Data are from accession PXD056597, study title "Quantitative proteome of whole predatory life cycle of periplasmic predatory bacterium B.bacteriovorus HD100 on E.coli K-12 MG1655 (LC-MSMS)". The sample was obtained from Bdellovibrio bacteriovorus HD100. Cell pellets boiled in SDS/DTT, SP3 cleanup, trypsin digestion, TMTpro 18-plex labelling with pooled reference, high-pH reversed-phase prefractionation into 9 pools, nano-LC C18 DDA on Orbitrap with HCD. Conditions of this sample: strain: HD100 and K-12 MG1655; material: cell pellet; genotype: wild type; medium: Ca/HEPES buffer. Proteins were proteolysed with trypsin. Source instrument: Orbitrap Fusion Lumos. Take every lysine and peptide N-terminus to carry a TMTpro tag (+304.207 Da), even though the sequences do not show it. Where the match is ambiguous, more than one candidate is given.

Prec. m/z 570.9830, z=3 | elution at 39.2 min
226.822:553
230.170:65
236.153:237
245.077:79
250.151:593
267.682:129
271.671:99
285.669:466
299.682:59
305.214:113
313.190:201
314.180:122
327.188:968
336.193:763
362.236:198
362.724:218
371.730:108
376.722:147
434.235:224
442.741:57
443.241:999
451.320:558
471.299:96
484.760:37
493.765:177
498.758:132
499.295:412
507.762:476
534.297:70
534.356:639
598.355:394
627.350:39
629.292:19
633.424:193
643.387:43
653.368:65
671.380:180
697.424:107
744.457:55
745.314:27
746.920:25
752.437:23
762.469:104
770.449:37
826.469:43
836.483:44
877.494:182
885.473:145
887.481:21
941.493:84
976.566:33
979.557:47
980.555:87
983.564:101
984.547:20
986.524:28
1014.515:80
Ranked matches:
- GHATVDEVM[+15.9949]K [0.99]
Formula: C61[13C]14H125N15[15N]4O23S; Error: +0.2 ppm; Bond coverage: 9 of 9; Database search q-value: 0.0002; Species: Bdellovibrio bacteriovorus; Neutral mass: 1709.927 Da; Order taken from the database: none
Assignments:
* 451.320 = y1 +K
* 598.355 = y2 +M[+15.9949]
* 299.682 = y2²⁺
* 697.424 = y3 +V
* 826.469 = y4 +E
* 941.493 = y5 +D
* 362.236 = b1 +G
* 499.295 = b2 +H
* 250.151 = b2²⁺
* 285.669 = b3²⁺ +A
* 671.380 = b4 +T
* 336.193 = b4²⁺
* 770.449 = b5 +V
* 885.473 = b6 +D
* 443.241 = b6²⁺
* 1014.515 = b7 +E
* 507.762 = b7²⁺
* 534.356 = y2-CH4SO
* 267.682 = y2-CH4SO²⁺
* 633.424 = y3-CH4SO
* 762.469 = y4-CH4SO
* 877.494 = y5-CH4SO
* 976.566 = y6-CH4SO
* 653.368 = b4-H2O
* 327.188 = b4-H2O²⁺
* 752.437 = b5-H2O
* 376.722 = b5-H2O²⁺
* 434.235 = b6-H2O²⁺
* 498.758 = b7-H2O²⁺
* 471.299 = a2
* 643.387 = a4
* 986.524 = a7
* 245.077 = DE internal
* 305.214 = whole tag